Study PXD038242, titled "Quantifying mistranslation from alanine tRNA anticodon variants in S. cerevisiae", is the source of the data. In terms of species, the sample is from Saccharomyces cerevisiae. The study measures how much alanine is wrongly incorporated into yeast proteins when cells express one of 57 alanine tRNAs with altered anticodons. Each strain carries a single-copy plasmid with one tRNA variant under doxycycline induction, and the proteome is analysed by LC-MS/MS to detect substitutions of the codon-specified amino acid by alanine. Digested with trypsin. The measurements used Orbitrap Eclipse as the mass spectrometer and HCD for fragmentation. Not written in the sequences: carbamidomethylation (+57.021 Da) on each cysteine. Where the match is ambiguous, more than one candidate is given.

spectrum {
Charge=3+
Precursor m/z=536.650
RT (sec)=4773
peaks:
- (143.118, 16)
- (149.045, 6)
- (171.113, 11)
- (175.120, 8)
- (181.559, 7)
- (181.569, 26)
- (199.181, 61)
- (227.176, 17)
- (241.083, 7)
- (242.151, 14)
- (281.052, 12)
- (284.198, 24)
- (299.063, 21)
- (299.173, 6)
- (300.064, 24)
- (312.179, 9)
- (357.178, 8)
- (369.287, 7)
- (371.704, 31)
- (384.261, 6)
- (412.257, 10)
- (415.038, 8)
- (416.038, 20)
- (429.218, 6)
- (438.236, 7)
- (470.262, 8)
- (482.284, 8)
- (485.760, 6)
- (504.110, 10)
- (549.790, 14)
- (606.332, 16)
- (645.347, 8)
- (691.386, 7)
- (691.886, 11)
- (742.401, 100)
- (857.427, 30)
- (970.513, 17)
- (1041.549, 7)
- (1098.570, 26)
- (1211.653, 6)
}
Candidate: LIGILGALDPYK(ac)HR
Estimated confidence: 0.99
Modified residues: acetylation on K12; Explained intensity: 71%; From protein: Serine/threonine-protein kinase TOR2 (TOR2, P32600); Taxon: Saccharomyces cerevisiae; Residues whose order the peaks leave open: none
Labelled peaks: 143.118 immonium K(ac) | 171.113 internal-IG | 175.120 y1 | 199.181 a2 | 227.176 b2 | 242.151 internal-LGA | 284.198 b3 | 312.179 y2 | 357.178 internal-GALD | 371.704 y5^2+ | 429.218 y6^2+ | 482.284 y3 | 485.760 y7^2+ | 549.790 y9^2+ | 606.332 y10^2+ | 645.347 y4 | 691.386 y12^2+ | 691.886 y12^2+ 13C | 742.401 y5 | 857.427 y6 | 970.513 y7 | 1041.549 y8 | 1098.570 y9 | 1211.653 y10